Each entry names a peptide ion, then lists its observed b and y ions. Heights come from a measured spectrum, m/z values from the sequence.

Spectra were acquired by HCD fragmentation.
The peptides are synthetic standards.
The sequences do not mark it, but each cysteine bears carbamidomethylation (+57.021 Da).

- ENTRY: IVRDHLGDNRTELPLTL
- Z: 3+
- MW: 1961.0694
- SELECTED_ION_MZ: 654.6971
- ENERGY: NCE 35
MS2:
132.1019  209 = y1
213.1598  15 = b2
233.1496  418 = y2
311.1770  32 = b5 2+
367.7190  33 = b6 2+
369.2609  33 = b3
396.2298  16 = b7 2+
443.2864  33 = y4
453.7432  18 = b8 2+
484.2878  160 = b4
586.3195  26 = y10 2+
588.8152  36 = b10 2+
621.3467  97 = b5
639.3391  26 = b11 2+
703.8604  999 = b12 2+
734.4308  20 = b6
760.4024  798 = b13 2+
791.4523  10 = b7
808.9288  204 = b14 2+
865.4708  357 = b15 2+
906.4792  265 = b8
915.9947  40 = b16 2+

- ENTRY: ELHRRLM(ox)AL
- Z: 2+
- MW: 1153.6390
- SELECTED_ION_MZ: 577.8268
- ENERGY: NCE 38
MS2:
132.1019  709 = y1
203.1390  793 = y2
243.1339  218 = b2
346.7012  999 = b5 2+
380.1928  571 = b3
403.2432  410 = b6 2+
456.7635  236 = y7 2+
463.2585  377 = y4
476.7609  178 = b7 2+
512.2795  202 = b8 2+
513.3055  394 = y8 2+
536.2939  312 = b4
619.3596  221 = y5
692.3951  126 = b5

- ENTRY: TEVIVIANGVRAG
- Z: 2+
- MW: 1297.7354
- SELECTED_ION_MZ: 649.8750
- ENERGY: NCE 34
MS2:
147.0764  14 = y2
231.0975  999 = b2
303.1775  76 = y3
330.1660  772 = b3
402.2459  64 = y4
443.2500  243 = b4
459.2674  87 = y5
542.3184  72 = b5
573.3104  196 = y6
644.3475  507 = y7
757.4315  688 = y8
856.4999  693 = y9
969.5840  402 = y10
1068.6523  151 = y11

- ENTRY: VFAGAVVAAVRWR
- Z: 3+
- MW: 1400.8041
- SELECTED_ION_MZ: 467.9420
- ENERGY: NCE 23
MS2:
175.1190  19 = y1
247.1441  144 = b2
318.1812  24 = b3
429.2589  21 = y7 2+
478.7931  31 = y8 2+
514.3116  22 = y9 2+
542.8223  217 = y10 2+
578.3409  999 = y11 2+
651.8751  275 = y12 2+

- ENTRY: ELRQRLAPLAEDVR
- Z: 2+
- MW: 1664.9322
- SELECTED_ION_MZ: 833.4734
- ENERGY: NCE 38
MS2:
175.1190  233 = y1
243.1339  15 = b2
274.1874  999 = y2
389.2143  67 = y3
399.2350  33 = b3
589.2940  12 = y5
683.3947  14 = b5
696.8834  132 = b12 2+
702.3781  13 = y6
746.4175  30 = b13 2+
768.9521  45 = y13 2+
799.4308  65 = y7
870.4680  60 = y8
983.5520  51 = y9
1277.7324  39 = b11
1392.7594  44 = b12

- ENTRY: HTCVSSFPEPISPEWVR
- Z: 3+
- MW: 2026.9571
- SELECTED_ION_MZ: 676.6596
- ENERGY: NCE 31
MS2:
175.1190  53 = y1
239.1139  47 = b2
274.1874  10 = y2
343.6847  70 = y5 2+
387.2007  48 = y6 2+
399.1445  28 = b3
410.1763  10 = b7 2+
458.7027  15 = b8 2+
460.2667  45 = y3
492.2691  316 = y8 2+
498.2129  98 = b4
571.7504  33 = b10 2+
585.2449  66 = b5
589.3093  16 = y4
605.3168  50 = y10 2+
672.2770  161 = b6
686.3621  372 = y5
773.3940  765 = y6
819.3454  417 = b7
886.4781  175 = y7
983.5309  999 = y8
1045.4408  270 = b9
1112.5735  89 = y9
1209.6262  87 = y10

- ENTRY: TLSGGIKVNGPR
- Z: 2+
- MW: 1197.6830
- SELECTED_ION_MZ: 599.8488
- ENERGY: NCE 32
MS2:
175.1190  151 = y1
215.1390  320 = b2
416.2140  198 = b5
443.2361  130 = y4
449.2669  168 = y9 2+
492.7829  990 = y10 2+
542.3045  187 = y5
549.3250  188 = y11 2+
657.3930  55 = b7
670.3995  363 = y6
783.4835  90 = y7
840.5050  94 = y8
897.5265  243 = y9
984.5585  999 = y10

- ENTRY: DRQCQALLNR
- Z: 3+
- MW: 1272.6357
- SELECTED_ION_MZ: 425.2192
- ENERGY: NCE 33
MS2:
175.1190  897 = y1
272.1353  329 = b2
280.6159  66 = b4 2+
289.1619  270 = y2
400.1939  289 = b3
402.2459  999 = y3
515.3300  827 = y4
560.2245  277 = b4
579.8116  44 = y9 2+
586.3671  633 = y5
688.2831  169 = b5
714.4257  86 = y6
759.3203  190 = b6